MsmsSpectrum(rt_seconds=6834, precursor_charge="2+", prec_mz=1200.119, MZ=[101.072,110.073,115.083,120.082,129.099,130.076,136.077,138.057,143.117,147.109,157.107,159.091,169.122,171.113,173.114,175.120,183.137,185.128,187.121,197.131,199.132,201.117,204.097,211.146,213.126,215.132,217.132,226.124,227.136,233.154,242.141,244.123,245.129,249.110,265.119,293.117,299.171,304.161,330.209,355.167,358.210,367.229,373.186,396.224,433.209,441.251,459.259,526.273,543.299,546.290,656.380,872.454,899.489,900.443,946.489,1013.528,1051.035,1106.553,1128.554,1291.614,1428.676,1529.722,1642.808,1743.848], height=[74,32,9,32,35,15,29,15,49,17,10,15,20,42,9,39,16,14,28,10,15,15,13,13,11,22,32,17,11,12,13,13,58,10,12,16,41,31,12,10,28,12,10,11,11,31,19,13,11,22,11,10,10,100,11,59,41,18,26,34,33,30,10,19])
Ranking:
  GIQPFITLTHYDIPQELEER (99%)
Molecular formula: C109H167N27O34 | Theoretical neutral mass: 2398.2169 Da | Stretches of unproven order: G1-I2, P14-E16
Peak annotations: 900.44 = y7, 101.07 = imm Q, 1013.53 = y8, 245.13 = int(PF), 143.12 = a2, 171.11 = b2, 1051.04 = y17++, 299.17 = b3, 175.12 = y1, 1291.61 = y10, 1428.68 = y11, 120.08 = imm F, 110.07 = imm H, 217.13 = int(PF-CO), 304.16 = y2, 1529.72 = y12, 136.08 = imm Y, 358.21 = int(PFI), 1128.55 = y9, 546.29 = y4, 1743.85 = y14, 459.26 = int(PFIT), 1106.55 = y18-NH3++, 211.15 = int(IP), 526.27 = b5-NH3, 656.38 = b6, 433.21 = y3, 543.30 = b5, 396.22 = b4, 373.19 = int(QPF), 1642.81 = y13, 157.11 = y1-H2O

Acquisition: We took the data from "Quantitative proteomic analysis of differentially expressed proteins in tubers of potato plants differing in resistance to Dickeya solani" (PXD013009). Origin (species): Solanum tuberosum. The protease used was trypsin. The mass spectrometer was Q Exactive.